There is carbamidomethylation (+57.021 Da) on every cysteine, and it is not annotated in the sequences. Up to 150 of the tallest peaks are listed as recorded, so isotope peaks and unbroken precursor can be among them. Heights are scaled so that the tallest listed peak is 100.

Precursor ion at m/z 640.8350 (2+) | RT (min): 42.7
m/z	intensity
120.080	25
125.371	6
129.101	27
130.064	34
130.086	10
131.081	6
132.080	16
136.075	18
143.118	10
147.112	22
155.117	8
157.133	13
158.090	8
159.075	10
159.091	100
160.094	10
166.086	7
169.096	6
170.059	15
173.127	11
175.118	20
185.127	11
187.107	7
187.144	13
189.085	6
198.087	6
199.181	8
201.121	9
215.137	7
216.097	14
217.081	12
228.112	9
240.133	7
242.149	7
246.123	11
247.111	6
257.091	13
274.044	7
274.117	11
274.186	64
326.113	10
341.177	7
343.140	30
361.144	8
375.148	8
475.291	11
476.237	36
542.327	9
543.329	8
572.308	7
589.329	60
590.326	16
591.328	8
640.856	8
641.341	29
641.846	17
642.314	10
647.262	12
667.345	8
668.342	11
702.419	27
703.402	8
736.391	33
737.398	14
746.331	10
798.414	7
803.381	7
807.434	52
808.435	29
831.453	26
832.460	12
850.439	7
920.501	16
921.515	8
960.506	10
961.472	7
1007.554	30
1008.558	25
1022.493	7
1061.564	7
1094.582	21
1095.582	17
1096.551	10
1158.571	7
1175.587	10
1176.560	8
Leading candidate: WSSIAFNTNIK
Estimated confidence: very high
Formula: C59H89N15O17 | Calculated mass: 1279.6561 Da | Intensity explained: 41% | Bond coverage: 8 of 10 | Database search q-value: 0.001 | Protein: RRM domain-containing protein (CELE_T07F10.3, Q22318)
Fragment matches: [(159.091, "imm W"), (589.329, "y5"), (807.434, "y7"), (736.391, "y6"), (343.140, "b3-H2O"), (1007.554, "y9"), (808.435, "y7 isotope"), (129.101, "y1-H2O"), (1008.558, "y9 isotope"), (120.080, "imm F"), (147.112, "y1"), (1094.582, "y10"), (1095.582, "y10 isotope"), (737.398, "y6 isotope"), (246.123, "a2"), (274.117, "b2"), (475.291, "y4"), (130.086, "y1-NH3"), (160.094, "imm W isotope"), (361.144, "b3"), (572.308, "y5-NH3")]

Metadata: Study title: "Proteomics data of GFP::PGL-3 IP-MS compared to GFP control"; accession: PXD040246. Material from Caenorhabditis elegans was analysed. Sample conditions: material: embryos; treatment: heat stress (26 °C); extract: GFP-Trap immunoprecipitation. The protease here was trypsin. Data were collected with HCD fragmentation on Orbitrap Exploris 480.